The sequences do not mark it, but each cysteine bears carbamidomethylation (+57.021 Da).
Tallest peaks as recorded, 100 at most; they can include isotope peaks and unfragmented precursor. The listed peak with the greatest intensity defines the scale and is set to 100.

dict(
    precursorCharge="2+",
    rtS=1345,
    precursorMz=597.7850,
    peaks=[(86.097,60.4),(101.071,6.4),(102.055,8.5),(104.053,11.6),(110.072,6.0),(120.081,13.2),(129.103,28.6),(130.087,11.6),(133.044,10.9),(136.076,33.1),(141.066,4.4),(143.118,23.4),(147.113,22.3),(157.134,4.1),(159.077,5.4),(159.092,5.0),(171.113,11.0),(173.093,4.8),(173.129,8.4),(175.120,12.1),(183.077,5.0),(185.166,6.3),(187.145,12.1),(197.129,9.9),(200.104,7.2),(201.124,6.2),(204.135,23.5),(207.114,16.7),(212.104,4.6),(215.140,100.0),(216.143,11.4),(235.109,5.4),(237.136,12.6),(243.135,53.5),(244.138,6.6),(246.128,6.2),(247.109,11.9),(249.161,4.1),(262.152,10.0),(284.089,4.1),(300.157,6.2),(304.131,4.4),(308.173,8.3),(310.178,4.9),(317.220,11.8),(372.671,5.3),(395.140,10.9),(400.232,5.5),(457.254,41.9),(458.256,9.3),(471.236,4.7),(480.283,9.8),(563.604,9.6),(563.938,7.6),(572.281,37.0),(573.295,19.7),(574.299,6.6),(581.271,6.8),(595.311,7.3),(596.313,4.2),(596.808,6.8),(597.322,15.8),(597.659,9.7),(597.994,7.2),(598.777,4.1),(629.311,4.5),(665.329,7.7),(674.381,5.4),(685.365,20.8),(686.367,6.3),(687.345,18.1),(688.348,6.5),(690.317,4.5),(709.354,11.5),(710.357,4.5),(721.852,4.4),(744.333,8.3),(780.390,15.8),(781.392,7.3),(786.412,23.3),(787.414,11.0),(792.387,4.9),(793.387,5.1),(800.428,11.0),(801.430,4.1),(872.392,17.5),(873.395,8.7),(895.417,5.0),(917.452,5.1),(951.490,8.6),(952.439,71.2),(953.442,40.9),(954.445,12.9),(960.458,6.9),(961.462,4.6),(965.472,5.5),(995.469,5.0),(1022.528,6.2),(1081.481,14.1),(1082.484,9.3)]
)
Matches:
- LEGDANDYLGK [0.99]
PTMs: none
Formula: C51H79N13O20
Calculated mass: 1193.5564 Da
Mass error: -0.8 ppm
Bonds covered: 10 of 10
Measured neutral mass: 1193.555 Da
Peak assignments: 147.113 y1, 204.135 y2, 317.220 y3, 480.283 y4, 595.311 y5, 709.354 y6, 780.390 y7, 895.417 y8, 952.439 y9, 1081.481 y10, 243.135 b2, 300.157 b3, 129.103 y1-18, 130.087 y1-17, 215.140 a2, 86.097 Imm-L/I, 102.055 Imm-E, 136.076 Imm-Y, 216.143 a2 iso1, 244.138 b2 iso1, 596.313 y5 iso1, 710.357 y6 iso1, 781.392 y7 iso1, 953.442 y9 iso1, 954.445 y9 iso2, 1082.484 y10 iso1

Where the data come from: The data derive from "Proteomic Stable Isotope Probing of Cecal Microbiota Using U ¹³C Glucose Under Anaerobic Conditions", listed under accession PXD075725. Sample conditions: organism: mouse cecal microbiota; treatment: 100% U-13C glucose labelling; medium: deoxygenated M9 medium with 0.3 g/L sodium thioglycolate; setting: anaerobic incubation. Enzyme: trypsin. Data were collected with HCD fragmentation on Orbitrap Fusion Lumos.